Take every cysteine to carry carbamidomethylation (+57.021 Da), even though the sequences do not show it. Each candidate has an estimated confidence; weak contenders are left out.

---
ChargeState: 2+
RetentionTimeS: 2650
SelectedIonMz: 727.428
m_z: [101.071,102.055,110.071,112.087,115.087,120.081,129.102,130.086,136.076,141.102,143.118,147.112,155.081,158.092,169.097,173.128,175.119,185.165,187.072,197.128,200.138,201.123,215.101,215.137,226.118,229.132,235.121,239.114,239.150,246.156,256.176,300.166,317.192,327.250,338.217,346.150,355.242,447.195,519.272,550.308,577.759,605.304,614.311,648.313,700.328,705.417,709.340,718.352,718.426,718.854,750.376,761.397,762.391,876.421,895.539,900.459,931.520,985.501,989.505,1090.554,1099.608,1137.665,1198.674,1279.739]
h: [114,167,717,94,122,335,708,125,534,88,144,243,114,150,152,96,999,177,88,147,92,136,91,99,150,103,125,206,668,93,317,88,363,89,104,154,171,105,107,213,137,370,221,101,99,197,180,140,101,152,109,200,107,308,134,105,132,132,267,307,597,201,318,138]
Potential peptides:
1. VRVPAGTTILEAAR (confidence 99%)
Modified residues: none; Formula: C63H112N20O19; Share of listed intensity explained: 40%; Order not shown by the fragments: V1-R2, P4-A5, G6-I9, L10-E11
Peaks accounted for: 102.055 = E immonium, 112.087 = R-17 immonium, 158.092 = y1-17, 175.119 = y1, 226.118 = int(PAG), 229.132 = y2-17, 239.150 = b2-17, 246.156 = y2, 256.176 = b2, 300.166 = y3-17, 317.192 = y3, 327.250 = a3, 338.217 = b3-17, 355.242 = b3, 550.308 = y11^2, 718.426 = prec-18^2, 895.539 = b9, 931.520 = y9, 1099.608 = y11, 1137.665 = b11, 1198.674 = y12, 1279.739 = b13

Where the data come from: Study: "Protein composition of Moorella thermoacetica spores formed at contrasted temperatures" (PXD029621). The origin of the sample is Moorella thermoacetica ATCC 39073. Experimental condition: strain: ATCC 39073; material: spores; treatment: sporulation at 55 °C; medium: meat liver agar; extract: total spore protein extract. Protease used: trypsin. The peptide ions were fragmented by HCD; the mass spectrometer was Exactive Plus.